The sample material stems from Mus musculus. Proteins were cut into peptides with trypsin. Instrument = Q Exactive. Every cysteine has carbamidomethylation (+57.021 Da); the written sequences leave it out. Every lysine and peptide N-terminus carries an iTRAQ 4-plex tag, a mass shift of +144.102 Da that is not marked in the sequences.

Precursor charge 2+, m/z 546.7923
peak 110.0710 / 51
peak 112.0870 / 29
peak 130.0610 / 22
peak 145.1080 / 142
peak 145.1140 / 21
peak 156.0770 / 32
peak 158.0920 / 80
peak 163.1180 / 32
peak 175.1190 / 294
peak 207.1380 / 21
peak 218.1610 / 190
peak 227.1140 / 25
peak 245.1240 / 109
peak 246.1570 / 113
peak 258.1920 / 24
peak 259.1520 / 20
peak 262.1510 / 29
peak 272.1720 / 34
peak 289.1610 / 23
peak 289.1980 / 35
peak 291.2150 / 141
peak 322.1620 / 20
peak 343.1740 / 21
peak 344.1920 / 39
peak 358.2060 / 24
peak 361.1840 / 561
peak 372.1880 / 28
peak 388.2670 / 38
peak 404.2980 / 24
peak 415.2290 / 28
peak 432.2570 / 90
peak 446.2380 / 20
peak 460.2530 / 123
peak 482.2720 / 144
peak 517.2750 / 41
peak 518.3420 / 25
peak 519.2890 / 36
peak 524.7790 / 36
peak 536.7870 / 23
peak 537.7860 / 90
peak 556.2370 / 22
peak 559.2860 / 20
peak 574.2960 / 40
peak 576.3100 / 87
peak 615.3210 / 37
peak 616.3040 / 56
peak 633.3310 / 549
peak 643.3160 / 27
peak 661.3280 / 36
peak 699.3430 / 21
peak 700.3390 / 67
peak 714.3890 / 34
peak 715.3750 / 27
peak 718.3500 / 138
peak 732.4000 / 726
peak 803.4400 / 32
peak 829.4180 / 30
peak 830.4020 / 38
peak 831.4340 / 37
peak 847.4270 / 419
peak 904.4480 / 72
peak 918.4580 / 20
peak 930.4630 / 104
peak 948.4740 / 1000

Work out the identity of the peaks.
y_1 +R (175.1190), y_2 +S (262.1510), y_4 +GL (432.2570), y_5 +S (519.2890), y_6 +G (576.3100), y_7 +G (633.3310), y_8 +V (732.4000), y_9 +D (847.4270), b_1 +T (246.1570), b_2 +D (361.1840), b_3 +V (460.2530), b_4 +G (517.2750), b_5 +G (574.2960), b_6 +S (661.3280), b_7 +G (718.3500), b_8 +L (831.4340), b_9 +S (918.4580), y_1-NH3 (158.0920), y_2-NH3 (245.1240), y_3-NH3 (358.2060), y_4-NH3 (415.2290), y_6-NH3 (559.2860), y_7-H2O (615.3210), y_7-NH3 (616.3040), y_8-H2O (714.3890), y_8-NH3 (715.3750), y_9-H2O (829.4180), y_9-NH3 (830.4020), b_2-H2O (343.1740), b_6-H2O (643.3160), b_7-H2O (700.3390), a_1 (218.1610), a_8 (803.4400), p-H2O++ (537.7860), imm(R-NH3) (112.0870), whole tag (145.1080)

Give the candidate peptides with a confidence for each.
  TDVGGSGLSR | secure, 99%

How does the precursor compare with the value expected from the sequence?
The error is +0.7 ppm, given a calculated m/z of 546.7919.

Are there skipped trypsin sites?
No site was missed.